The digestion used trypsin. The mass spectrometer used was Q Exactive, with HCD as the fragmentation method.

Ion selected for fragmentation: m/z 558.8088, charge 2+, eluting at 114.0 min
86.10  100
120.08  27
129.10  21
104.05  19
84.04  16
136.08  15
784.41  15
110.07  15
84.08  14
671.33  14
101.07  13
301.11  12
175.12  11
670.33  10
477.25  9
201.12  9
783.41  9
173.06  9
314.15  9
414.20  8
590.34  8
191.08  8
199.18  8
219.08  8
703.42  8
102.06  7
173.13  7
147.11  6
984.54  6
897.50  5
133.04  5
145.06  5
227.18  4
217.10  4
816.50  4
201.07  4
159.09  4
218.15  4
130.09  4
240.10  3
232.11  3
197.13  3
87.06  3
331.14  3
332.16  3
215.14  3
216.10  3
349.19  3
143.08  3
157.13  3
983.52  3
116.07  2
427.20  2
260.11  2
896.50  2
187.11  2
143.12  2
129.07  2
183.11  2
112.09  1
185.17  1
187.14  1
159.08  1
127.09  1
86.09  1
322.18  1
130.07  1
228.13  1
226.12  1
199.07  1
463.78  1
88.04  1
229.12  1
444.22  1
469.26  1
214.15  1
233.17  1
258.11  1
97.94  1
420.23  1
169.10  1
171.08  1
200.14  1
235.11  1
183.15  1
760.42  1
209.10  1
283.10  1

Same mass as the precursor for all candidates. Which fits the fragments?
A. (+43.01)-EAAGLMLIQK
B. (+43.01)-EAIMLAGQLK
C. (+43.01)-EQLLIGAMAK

The answer is C. The matched b and y ions number 2 for A, 2 for B and 11 for C.

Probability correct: 90%
Fragment matches: 147.11 = y1 | 218.15 = y2 | 349.19 = y3 | 420.23 = y4 | 477.25 = y5 | 590.34 = y6 | 703.42 = y7 | 816.50 = y8 | 173.06 = b1 | 301.11 = b2 | 414.20 = b3 | 129.10 = y1-H2O | 130.09 = y1-NH3 | 200.14 = y2-H2O | 201.12 = y2-NH3 | 332.16 = y3-NH3 | 283.10 = b2-H2O | 145.06 = a1 | 260.11 = internal-GAM | 331.14 = internal-GAMA | 84.04 = immonium E-H2O | 84.08 = immonium K-NH3 | 86.10 = immonium L/I | 101.07 = immonium Q | 102.06 = immonium E | 104.05 = immonium M